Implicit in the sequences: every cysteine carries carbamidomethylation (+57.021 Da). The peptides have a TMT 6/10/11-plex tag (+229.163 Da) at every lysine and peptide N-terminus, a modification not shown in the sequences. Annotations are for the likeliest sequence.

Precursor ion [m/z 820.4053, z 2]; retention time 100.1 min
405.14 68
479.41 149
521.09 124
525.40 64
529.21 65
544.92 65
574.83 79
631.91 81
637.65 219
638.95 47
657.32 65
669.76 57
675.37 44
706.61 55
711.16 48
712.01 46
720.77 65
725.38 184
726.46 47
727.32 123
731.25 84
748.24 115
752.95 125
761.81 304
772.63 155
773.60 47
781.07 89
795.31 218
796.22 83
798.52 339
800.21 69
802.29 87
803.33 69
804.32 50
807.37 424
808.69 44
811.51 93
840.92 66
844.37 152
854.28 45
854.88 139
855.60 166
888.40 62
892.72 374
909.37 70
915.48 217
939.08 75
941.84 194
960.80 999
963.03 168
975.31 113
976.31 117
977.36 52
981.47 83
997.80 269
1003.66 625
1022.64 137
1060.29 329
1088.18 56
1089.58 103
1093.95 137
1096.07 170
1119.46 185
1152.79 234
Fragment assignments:
mz,ion
521.09,y4+
725.38,y6+
909.37,y8+
731.25,b4+
844.37,b5+
915.48,b6+
1119.46,b8+
811.51,precursor-H2O++
726.46,y6+ isotope
Peptide: EICVLAGFCNEV (prob. 55%)

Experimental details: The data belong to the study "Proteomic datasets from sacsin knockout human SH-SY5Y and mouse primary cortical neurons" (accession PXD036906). The biological material was derived from Mus musculus. The digest was prepared with trypsin. Spectra were acquired by CID fragmentation. Fragment tolerance: 0.5 m/z.